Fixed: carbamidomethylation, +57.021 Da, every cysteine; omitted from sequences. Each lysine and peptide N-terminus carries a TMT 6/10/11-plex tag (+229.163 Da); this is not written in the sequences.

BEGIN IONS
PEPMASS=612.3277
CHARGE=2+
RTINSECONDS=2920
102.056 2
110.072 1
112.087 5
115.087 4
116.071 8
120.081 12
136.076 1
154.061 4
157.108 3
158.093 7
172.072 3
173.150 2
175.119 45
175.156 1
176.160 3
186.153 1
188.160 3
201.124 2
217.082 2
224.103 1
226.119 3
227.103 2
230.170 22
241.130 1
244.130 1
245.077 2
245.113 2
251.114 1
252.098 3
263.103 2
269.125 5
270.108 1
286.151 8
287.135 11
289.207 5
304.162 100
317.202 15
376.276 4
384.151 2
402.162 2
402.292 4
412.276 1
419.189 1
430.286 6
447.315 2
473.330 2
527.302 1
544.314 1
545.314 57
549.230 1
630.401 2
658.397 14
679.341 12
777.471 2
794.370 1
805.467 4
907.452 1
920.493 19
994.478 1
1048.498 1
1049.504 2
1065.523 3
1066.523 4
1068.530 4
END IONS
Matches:
* SLDIFDER | near certain
Elemental formula: C51[13C]4H87N12[15N]O18
Error: +1.0 ppm
Explained intensity: 82%
Measured neutral mass: 1222.641 Da
Peak labels: 102.056 is imm(E), 112.087 is imm(R-NH3), 120.081 is imm(F), 157.108 is y_1-H2O, 158.093 is y_1-NH3, 175.119 is y_1, 217.082 is internal DE-CO, 230.170 is cleaved tag, 245.077 is internal DE, 263.103 is internal FD, 286.151 is y_2-H2O, 287.135 is y_2-NH3, 289.207 is a_1, 304.162 is y_2, 317.202 is b_1, 402.162 is y_3-NH3, 402.292 is a_2, 412.276 is b_2-H2O, 419.189 is y_3, 430.286 is b_2, 527.302 is b_3-H2O, 545.314 is b_3, 549.230 is y_4-NH3, 630.401 is a_4, 658.397 is b_4, 679.341 is y_5, 777.471 is a_5, 794.370 is y_6, 805.467 is b_5, 907.452 is y_7, 920.493 is b_6

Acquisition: The sample material stems from Mus musculus. Sample details: strain: C57BL/6 background; material: tibialis anterior muscle; health: mixed: healthy and Duchenne muscular dystrophy models; time: 80 weeks of age; multiplexed genotypes: wild type, mdx, mdx52 (3 mice each); fraction: IEF fraction 19. Proteins were subjected to digestion with trypsin. Fragmentation by HCD; spectra measured on Q Exactive.